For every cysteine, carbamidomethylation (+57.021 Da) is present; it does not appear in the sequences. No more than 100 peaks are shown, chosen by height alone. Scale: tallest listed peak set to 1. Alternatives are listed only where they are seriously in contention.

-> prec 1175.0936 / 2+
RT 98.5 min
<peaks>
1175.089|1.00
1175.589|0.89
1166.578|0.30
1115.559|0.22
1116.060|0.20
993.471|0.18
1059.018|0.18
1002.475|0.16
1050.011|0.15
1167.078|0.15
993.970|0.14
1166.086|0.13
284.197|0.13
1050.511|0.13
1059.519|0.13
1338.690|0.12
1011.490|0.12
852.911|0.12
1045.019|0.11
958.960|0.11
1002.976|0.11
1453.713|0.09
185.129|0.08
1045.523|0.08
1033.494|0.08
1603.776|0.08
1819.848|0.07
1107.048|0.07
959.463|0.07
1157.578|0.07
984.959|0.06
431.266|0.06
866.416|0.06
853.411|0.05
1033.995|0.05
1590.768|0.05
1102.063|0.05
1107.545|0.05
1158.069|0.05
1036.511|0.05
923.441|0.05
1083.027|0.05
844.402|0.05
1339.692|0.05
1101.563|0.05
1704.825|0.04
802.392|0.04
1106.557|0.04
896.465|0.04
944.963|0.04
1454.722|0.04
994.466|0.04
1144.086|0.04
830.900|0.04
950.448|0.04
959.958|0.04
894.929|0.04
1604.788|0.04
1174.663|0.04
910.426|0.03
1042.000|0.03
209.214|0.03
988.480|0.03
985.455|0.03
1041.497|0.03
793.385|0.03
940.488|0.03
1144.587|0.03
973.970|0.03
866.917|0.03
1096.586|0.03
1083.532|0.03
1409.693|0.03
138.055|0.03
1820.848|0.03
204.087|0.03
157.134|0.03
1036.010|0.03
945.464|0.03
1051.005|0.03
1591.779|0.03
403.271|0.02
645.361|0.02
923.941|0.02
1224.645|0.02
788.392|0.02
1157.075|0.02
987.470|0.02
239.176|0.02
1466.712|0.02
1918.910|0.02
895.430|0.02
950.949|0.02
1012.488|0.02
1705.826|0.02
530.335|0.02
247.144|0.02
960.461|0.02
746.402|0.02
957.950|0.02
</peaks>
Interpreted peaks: 1175.089: p++, 1175.589: p++ M+1, 1166.578: p-NH3++, 1115.559: b22++, 1116.060: b22++ M+1, 993.471: b9-H2O, 1059.018: b21++, 1002.475: b20++, 1050.011: b21-H2O++, 1167.078: p-NH3++ M+1, 1166.086: p-H2O++, 284.197: b3, 1050.511: b21-H2O++ M+1, 1059.519: b21++ M+1, 1338.690: y14, 1011.490: b9, 852.911: y17++, 958.960: b19++, 1002.976: b20++ M+1, 1453.713: y15, 185.129: b2, 1033.494: y20++, 1603.776: b14, 1819.848: y18, 1107.048: b22-NH3++, 959.463: b19++ M+1, 431.266: b4, 866.416: b16++, 853.411: y17++ M+1, 1033.995: y20++ M+1, 1590.768: y16, 1107.545: b22-NH3++ M+1, 923.441: b18++, 1083.027: y21++, 844.402: y17-NH3++, 1339.692: y14 M+1, 1704.825: y17, 802.392: b14++, 1106.557: b22-H2O++, 896.465: b8, 1454.722: y15 M+1, 994.466: b9-H2O M+1, 830.900: b15++, 950.448: b19-NH3++, 959.958: b19++ M+2, 894.929: b17++, 1604.788: b14 M+1, 910.426: y18++, 793.385: b14-H2O++, 940.488: y11, 866.917: b16++ M+1, 1096.586: y12, 1083.532: y21++ M+1, 1409.693: b12, 1820.848: y18 M+1, 157.134: a2, 1051.005: b21-H2O++ M+2, 1591.779: y16 M+1, 403.271: a4, 645.361: b6, 923.941: b18++ M+1, 1224.645: y13, 1466.712: b13, 1918.910: y19, 895.430: b17++ M+1, 950.949: b19-NH3++ M+1, 1012.488: b9 M+1, 1705.826: y17 M+1, 530.335: b5, 247.144: internal-VF, 960.461: b19++ M+3, 746.402: y9
Possible identities:
#1 ALVFVDNHDNQRGHGAGGASILT - 0.99
Calculated monoisotopic mass: 2348.1622 Da
Error: +4.5 ppm
Explained intensity: 84%
Measured neutral mass: 2348.173 Da
Residues whose order the peaks leave open: A1-L2

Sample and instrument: Sample: Homo sapiens. MS/MS fragmentation: HCD.